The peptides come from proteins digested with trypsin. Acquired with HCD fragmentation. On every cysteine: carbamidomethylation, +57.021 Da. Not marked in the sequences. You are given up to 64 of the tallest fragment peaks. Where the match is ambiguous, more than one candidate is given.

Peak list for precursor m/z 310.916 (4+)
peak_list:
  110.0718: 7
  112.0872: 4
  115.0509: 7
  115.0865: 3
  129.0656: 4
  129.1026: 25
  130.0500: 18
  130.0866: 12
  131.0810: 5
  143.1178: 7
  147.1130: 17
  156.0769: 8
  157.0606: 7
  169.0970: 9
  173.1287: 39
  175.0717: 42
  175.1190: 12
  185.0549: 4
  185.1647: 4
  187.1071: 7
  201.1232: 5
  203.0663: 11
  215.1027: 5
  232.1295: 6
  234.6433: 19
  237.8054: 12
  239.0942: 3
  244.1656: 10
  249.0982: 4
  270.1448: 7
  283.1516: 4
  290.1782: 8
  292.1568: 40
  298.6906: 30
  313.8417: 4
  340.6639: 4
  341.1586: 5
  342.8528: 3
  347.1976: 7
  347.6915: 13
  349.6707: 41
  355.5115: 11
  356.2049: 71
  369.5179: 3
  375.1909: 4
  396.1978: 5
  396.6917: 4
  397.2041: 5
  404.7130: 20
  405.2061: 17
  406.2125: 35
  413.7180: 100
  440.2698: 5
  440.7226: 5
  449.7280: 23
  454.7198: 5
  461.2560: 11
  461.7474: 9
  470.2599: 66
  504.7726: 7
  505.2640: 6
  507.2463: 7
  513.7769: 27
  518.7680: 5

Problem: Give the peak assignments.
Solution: 147.1130 y1 +K, 440.2698 y3 +HR, 298.6906 y4++ +R, 356.2049 y5++ +D, 237.8054 y5+++, 413.7180 y6++ +D, 470.2599 y7++ +I, 313.8417 y7+++, 513.7769 y8++ +S, 342.8528 y8+++, 215.1027 b2 +VD, 129.1026 y1-H2O, 130.0866 y1-NH3, 290.1782 y4-NH3++, 347.1976 y5-H2O++, 347.6915 y5-NH3++, 404.7130 y6-H2O++, 405.2061 y6-NH3++, 461.2560 y7-H2O++, 461.7474 y7-NH3++, 504.7726 y8-H2O++, 505.2640 y8-NH3++, 397.2041 b4-H2O, 187.1071 a2, 173.1287 int. SI-CO, 175.0717 int. DS-CO, 185.0549 int. DS-H2O, 201.1232 int. SI, 203.0663 int. DS, 110.0718 imm(H), 112.0872 imm(R-NH3)

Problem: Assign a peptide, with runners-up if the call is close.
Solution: VDSIDDRHRK
Conf.: confident, 99%

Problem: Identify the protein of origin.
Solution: Spectrin beta chain, non-erythrocytic 1 (SPTBN1, Q01082), residues 1250 to 1259.

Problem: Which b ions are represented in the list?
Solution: b2.